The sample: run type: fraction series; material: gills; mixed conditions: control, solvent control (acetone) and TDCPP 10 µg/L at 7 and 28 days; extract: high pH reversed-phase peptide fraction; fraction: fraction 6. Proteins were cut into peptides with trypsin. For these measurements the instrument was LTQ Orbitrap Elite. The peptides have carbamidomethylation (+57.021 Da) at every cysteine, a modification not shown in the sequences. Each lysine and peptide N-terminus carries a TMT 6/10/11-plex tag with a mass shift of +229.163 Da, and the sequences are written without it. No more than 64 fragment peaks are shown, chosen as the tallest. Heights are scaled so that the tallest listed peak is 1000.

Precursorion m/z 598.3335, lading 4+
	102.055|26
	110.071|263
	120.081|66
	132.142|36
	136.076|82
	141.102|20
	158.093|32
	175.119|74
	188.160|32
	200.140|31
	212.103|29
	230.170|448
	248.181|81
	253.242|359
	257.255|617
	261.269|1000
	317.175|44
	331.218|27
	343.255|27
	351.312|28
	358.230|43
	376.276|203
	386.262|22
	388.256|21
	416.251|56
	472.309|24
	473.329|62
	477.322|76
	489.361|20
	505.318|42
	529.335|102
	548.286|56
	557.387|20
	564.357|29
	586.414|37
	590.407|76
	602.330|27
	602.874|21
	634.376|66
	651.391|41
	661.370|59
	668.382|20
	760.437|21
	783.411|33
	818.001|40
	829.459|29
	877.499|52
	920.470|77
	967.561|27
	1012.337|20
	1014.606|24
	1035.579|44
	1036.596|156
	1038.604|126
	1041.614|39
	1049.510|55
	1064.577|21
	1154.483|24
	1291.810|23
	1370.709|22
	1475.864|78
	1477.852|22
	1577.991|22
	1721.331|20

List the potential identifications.
LYQVNKHECVILMER
How sure: almost certain
Other contenders: none in contention

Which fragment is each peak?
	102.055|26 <Imm-E>
	110.071|263 <Imm-H>
	120.081|66 <unknown>
	132.142|36 <unknown>
	136.076|82 <Imm-Y>
	141.102|20 <unknown>
	158.093|32 <y1-NH3>
	175.119|74 <y1>
	188.160|32 <unknown>
	200.140|31 <unknown>
	212.103|29 <unknown>
	230.170|448 <cleaved tag>
	248.181|81 <unknown>
	253.242|359 <unknown>
	257.255|617 <unknown>
	261.269|1000 <unknown>
	317.175|44 <unknown>
	331.218|27 <unknown>
	343.255|27 <b1>
	351.312|28 <unknown>
	358.230|43 <unknown>
	376.276|203 <unknown>
	386.262|22 <unknown>
	388.256|21 <unknown>
	416.251|56 <unknown>
	472.309|24 <unknown>
	473.329|62 <unknown>
	477.322|76 <unknown>
	489.361|20 <unknown>
	505.318|42 <unknown>
	529.335|102 <unknown>
	548.286|56 <y4>
	557.387|20 <unknown>
	564.357|29 <unknown>
	586.414|37 <unknown>
	590.407|76 <unknown>
	602.330|27 <unknown>
	602.874|21 <b6(2+)>
	634.376|66 <b3>
	651.391|41 <unknown>
	661.370|59 <y5>
	668.382|20 <unknown>
	760.437|21 <y6>
	783.411|33 <unknown>
	818.001|40 <unknown>
	829.459|29 <unknown>
	877.499|52 <unknown>
	920.470|77 <y7>
	967.561|27 <unknown>
	1012.337|20 <unknown>
	1014.606|24 <unknown>
	1035.579|44 <unknown>
	1036.596|156 <unknown>
	1038.604|126 <unknown>
	1041.614|39 <unknown>
	1049.510|55 <y8>
	1064.577|21 <unknown>
	1154.483|24 <unknown>
	1291.810|23 <unknown>
	1370.709|22 <unknown>
	1475.864|78 <unknown>
	1477.852|22 <unknown>
	1577.991|22 <unknown>
	1721.331|20 <unknown>

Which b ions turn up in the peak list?
b1, b3 and b6.